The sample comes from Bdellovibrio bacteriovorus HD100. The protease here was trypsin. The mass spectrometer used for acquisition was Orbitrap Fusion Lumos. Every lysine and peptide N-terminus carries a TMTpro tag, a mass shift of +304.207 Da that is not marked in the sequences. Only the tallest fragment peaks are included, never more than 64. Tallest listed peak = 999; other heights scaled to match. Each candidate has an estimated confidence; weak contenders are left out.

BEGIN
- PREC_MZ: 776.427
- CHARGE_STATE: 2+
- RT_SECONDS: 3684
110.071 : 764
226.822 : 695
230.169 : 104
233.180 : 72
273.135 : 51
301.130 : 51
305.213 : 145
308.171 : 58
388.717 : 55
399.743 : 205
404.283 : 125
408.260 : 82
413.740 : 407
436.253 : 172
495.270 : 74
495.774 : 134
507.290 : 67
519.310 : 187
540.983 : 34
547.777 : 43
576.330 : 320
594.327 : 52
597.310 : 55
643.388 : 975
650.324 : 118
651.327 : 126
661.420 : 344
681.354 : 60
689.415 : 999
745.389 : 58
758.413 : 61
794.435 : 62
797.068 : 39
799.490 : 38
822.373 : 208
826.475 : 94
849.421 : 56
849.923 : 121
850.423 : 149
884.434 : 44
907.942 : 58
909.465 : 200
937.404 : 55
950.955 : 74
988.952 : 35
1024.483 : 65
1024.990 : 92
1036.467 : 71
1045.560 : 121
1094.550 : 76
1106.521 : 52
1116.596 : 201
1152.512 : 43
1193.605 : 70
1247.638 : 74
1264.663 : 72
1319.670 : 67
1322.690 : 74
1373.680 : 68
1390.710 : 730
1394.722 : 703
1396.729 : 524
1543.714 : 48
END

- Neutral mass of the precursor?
  By the relation M = (m/z − 1.00728) × 2, M is 1550.839 Da.

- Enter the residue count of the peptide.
  Length: 12 residues.

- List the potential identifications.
  MASSLDGQVALR
Conf.: 99%

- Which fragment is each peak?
  305.213 [tag ion], 408.260 [a1], 436.253 [b1], 507.290 [b2], 594.327 [b3], 643.388 [y6], 681.354 [b4], 758.413 [y7], 794.435 [b5], 909.465 [b6], 1045.560 [y10], 1094.550 [b8], 1116.596 [y11], 1193.605 [b9]